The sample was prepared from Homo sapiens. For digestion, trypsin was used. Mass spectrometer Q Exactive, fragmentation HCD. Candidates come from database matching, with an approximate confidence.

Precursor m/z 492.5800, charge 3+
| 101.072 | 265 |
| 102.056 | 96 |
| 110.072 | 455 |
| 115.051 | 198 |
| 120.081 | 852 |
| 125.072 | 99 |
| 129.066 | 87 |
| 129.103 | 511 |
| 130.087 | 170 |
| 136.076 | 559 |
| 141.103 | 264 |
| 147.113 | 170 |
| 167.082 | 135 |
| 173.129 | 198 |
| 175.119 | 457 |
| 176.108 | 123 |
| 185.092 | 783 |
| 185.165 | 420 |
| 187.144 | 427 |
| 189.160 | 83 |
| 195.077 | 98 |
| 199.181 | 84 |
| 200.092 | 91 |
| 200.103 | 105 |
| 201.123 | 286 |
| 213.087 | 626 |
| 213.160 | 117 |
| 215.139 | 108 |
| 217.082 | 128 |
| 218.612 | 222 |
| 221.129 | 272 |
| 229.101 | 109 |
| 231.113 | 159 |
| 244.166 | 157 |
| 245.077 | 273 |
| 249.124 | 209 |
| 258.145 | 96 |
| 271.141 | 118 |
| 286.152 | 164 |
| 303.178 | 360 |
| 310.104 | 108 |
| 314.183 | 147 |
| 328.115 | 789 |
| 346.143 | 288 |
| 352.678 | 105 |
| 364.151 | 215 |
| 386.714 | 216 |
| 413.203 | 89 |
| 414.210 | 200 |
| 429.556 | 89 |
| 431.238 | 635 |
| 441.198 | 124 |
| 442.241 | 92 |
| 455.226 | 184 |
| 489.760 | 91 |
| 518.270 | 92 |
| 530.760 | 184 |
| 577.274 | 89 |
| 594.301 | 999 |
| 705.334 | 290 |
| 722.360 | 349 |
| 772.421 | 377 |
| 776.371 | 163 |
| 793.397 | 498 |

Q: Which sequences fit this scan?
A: DPDIK(+114.04)AQYQQR (high, 99%)

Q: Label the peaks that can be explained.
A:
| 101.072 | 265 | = imm(Q)
| 102.056 | 96 | = ?
| 110.072 | 455 | = ?
| 115.051 | 198 | = ?
| 120.081 | 852 | = ?
| 125.072 | 99 | = ?
| 129.066 | 87 | = ?
| 129.103 | 511 | = ?
| 130.087 | 170 | = ?
| 136.076 | 559 | = imm(Y)
| 141.103 | 264 | = ?
| 147.113 | 170 | = ?
| 167.082 | 135 | = ?
| 173.129 | 198 | = ?
| 175.119 | 457 | = y1
| 176.108 | 123 | = ?
| 185.092 | 783 | = a2
| 185.165 | 420 | = ?
| 187.144 | 427 | = ?
| 189.160 | 83 | = ?
| 195.077 | 98 | = b2-H2O
| 199.181 | 84 | = ?
| 200.092 | 91 | = ?
| 200.103 | 105 | = int AQ
| 201.123 | 286 | = ?
| 213.087 | 626 | = b2
| 213.160 | 117 | = ?
| 215.139 | 108 | = ?
| 217.082 | 128 | = ?
| 218.612 | 222 | = ?
| 221.129 | 272 | = ?
| 229.101 | 109 | = ?
| 231.113 | 159 | = ?
| 244.166 | 157 | = ?
| 245.077 | 273 | = ?
| 249.124 | 209 | = ?
| 258.145 | 96 | = ?
| 271.141 | 118 | = ?
| 286.152 | 164 | = y2-NH3
| 303.178 | 360 | = y2
| 310.104 | 108 | = b3-H2O
| 314.183 | 147 | = int K(+114.04)A
| 328.115 | 789 | = b3
| 346.143 | 288 | = ?
| 352.678 | 105 | = ?
| 364.151 | 215 | = ?
| 386.714 | 216 | = ?
| 413.203 | 89 | = a4
| 414.210 | 200 | = y3-NH3
| 429.556 | 89 | = ?
| 431.238 | 635 | = y3
| 441.198 | 124 | = b4
| 442.241 | 92 | = int K(+114.04)AQ
| 455.226 | 184 | = ?
| 489.760 | 91 | = ?
| 518.270 | 92 | = y7(2+)
| 530.760 | 184 | = ?
| 577.274 | 89 | = y4-NH3
| 594.301 | 999 | = y4
| 705.334 | 290 | = y5-NH3
| 722.360 | 349 | = y5
| 772.421 | 377 | = ?
| 776.371 | 163 | = y6-NH3
| 793.397 | 498 | = y6

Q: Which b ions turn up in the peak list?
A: b2, b3 and b4.

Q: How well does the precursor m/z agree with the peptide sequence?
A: The calculated m/z comes out at 492.5794, for an error of +1.2 ppm.

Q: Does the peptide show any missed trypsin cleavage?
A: Zero.